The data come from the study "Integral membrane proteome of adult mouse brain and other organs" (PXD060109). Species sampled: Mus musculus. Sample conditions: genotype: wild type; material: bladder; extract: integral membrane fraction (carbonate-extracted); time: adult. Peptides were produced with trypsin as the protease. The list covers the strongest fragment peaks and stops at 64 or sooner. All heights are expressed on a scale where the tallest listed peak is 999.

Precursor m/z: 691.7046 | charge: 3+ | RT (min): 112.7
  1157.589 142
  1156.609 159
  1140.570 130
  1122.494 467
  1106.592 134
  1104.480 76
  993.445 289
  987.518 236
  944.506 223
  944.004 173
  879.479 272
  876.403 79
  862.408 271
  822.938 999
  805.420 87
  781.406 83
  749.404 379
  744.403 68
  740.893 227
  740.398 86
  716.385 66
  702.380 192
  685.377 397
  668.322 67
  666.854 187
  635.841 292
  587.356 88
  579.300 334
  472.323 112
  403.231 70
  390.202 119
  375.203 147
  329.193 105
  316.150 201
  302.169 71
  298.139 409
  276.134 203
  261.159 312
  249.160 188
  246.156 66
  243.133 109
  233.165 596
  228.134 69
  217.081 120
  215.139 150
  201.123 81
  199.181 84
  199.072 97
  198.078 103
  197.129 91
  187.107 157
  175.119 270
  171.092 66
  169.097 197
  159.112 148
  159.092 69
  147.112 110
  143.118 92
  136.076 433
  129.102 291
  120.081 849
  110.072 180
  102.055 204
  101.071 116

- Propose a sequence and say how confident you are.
  VSEIFQVLPETEQEIRR (firm, 99%)

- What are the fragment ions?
  101.071 -> imm. Q | 102.055 -> imm. E | 120.081 -> imm. F | 159.112 -> a2 | 169.097 -> b2-H2O | 175.119 -> y1 | 187.107 -> b2 | 199.072 -> int SE-H2O | 215.139 -> int EI-CO | 217.081 -> int SE | 228.134 -> int QV | 233.165 -> int IF-CO | 243.133 -> int EI | 261.159 -> int IF | 276.134 -> int FQ | 298.139 -> b3-H2O | 316.150 -> b3 | 375.203 -> int FQV | 390.202 -> int EIF | 579.300 -> y9++ | 635.841 -> y10++ | 685.377 -> y11++ | 740.398 -> y12-H2O++ | 740.893 -> y12-NH3++ | 749.404 -> y12++ | 822.938 -> y13++ | 879.479 -> y14++ | 944.004 -> y15++ | 944.506 -> y15++ iso1 | 987.518 -> y16++ | 1140.570 -> y9-NH3 | 1157.589 -> y9

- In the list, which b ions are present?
  b2 and b3.